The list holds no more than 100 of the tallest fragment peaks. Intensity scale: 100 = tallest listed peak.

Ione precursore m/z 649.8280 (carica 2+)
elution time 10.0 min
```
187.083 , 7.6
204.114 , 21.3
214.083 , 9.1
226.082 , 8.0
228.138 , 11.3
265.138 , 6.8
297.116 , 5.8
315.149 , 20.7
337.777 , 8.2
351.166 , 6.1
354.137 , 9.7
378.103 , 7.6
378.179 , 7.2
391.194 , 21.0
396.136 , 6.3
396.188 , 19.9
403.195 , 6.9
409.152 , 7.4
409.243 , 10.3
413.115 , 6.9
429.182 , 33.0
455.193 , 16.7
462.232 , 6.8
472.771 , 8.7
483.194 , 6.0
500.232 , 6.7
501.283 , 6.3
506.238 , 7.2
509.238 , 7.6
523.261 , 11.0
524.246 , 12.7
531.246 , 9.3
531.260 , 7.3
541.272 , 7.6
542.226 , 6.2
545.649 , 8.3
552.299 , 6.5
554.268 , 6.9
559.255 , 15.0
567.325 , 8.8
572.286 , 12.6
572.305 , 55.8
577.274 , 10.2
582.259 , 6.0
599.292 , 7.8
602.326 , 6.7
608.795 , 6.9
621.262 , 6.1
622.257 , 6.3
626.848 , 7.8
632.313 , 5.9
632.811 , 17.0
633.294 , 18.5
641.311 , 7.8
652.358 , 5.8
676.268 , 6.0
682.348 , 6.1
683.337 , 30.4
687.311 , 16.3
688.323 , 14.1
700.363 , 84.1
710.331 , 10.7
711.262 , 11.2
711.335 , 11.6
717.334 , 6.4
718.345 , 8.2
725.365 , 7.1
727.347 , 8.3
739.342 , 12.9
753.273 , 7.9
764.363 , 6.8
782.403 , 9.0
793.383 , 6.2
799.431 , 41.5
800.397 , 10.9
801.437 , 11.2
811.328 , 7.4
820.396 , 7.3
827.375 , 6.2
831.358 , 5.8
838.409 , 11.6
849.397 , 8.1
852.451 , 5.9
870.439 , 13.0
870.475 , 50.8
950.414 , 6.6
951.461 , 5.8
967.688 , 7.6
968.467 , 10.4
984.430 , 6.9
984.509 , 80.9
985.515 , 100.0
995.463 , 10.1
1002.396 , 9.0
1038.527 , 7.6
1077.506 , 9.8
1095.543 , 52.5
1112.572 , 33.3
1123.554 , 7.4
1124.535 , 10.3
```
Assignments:
y3 409.243
y4 572.305
y5 700.363
y6 799.431
y7 870.475
y8 984.509
y9 1112.572
b2 315.149
b3 429.182
b5 599.292
b6 727.347
y5-NH3 683.337
y6-NH3 782.403
y9-NH3 1095.543
b4-NH3 483.194
b5-NH3 582.259
b6-NH3 710.331
prec-NH3(2+) 641.311
internal-VQY 391.194
internal-QYY 455.193
internal-AVQY 462.232
y8 iso1 985.515
Hits:
- WQNAVQYYVK (prob. 0.99)
PTMs: none; Error: -3.1 ppm; Backbone bonds with an ion: 7 of 9; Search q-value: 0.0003; From protein: WD repeat-containing protein 35 (Wdr35, Q8BND3); Residues: 816-825; Precursor neutral mass: 1297.641 Da; Residues whose order the peaks leave open: Y8-K10

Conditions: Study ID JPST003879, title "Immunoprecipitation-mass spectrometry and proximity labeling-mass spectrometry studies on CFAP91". Biological source: Mus musculus. Conditions of this sample: method: nanoLC-MS/MS, timsTOF Pro. Peptides were generated by digestion with trypsin.